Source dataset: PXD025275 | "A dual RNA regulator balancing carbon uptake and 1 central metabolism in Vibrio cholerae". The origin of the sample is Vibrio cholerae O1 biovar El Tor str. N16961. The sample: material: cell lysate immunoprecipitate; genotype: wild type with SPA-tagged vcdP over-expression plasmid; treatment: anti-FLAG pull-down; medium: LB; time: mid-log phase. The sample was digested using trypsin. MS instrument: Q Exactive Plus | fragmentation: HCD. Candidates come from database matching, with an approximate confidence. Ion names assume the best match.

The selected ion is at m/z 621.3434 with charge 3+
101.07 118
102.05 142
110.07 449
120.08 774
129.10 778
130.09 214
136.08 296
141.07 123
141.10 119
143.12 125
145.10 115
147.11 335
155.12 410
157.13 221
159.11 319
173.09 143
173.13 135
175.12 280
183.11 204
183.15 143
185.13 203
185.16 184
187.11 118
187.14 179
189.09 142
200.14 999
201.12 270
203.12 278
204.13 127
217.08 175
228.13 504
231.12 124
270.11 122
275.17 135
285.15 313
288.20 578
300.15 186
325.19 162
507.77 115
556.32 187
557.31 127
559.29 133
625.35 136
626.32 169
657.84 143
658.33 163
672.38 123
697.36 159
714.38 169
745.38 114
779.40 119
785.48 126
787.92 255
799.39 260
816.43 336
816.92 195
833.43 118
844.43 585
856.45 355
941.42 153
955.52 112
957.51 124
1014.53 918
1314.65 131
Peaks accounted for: [(175.12, "y1"), (288.20, "y2"), (779.40, "b7"), (787.92, "b15^2+"), (816.43, "y15-H2O^2+"), (816.92, "y15-NH3^2+"), (185.16, "a2"), (101.07, "Imm-Q"), (102.05, "Imm-E"), (110.07, "Imm-H")]
Candidate: VLAHQETPGLGDKIDLR 0.60; something else 0.40
Observed mass: 1861.008 Da